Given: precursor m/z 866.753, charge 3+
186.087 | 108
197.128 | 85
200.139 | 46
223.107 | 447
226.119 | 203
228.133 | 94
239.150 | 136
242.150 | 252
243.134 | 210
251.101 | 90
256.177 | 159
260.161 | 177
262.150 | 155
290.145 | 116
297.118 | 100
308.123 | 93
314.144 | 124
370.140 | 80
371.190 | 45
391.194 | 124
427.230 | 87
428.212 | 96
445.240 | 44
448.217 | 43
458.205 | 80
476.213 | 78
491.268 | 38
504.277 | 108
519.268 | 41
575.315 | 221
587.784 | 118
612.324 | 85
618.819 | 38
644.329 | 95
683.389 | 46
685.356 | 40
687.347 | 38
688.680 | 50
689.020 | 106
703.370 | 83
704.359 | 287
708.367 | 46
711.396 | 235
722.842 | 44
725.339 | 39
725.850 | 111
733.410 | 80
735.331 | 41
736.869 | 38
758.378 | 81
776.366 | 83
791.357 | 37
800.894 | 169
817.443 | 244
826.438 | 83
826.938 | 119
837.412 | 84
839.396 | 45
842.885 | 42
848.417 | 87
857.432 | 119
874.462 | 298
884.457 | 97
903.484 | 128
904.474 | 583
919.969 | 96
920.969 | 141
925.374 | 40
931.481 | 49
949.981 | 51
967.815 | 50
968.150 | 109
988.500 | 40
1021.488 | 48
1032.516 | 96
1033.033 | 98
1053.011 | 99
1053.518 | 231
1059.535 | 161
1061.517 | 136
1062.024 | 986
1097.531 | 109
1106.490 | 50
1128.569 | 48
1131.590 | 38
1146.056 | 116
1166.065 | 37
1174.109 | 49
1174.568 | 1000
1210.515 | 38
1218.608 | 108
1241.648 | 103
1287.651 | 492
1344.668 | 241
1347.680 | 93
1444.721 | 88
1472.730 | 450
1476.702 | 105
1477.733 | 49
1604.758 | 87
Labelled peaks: y2 at 262.15, y3 at 391.19, y4 at 504.28, y5 at 575.32, y6 at 704.36, y7 at 817.44, y8 at 904.47, y10 at 1131.59, y12 at 1347.68, y13 at 1476.70, y14 at 1604.76, y16++ at 920.97, y20++ at 1062.02, y21++ at 1097.53, y22++ at 1146.06, y23++ at 1174.57, b2 at 251.10, b3 at 308.12, b5 at 476.21, b16++ at 791.36, y20-H2O++ at 1053.01, y20-NH3++ at 1053.52, y23-NH3++ at 1166.07, b5-H2O at 458.21, a2 at 223.11, a5 at 448.22, internal-GAG at 186.09, internal-VQ-CO at 200.14, internal-GPA at 226.12, internal-VQ at 228.13, internal-LQ[Deamidated] at 243.13, internal-PGAGHV at 519.27
Proposed peptides:
#1 SYGPAPGAGHVQEESNLSLQ[Deamidated]ALESR - near certain, 99%
Share of listed intensity explained: 48%
Bond coverage: 17 of 24
Protein's organism: Homo sapiens
Measured neutral mass: 2597.237 Da

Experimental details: The specimen is from Homo sapiens. The sample: run type: fraction series; material: cell lysate tryptic digest; method: 2D SCX-RP UHPLC-MS/MS, long gradients; fraction: SCX 50 mM salt step. Digestion protease: trypsin. Fragmentation: HCD.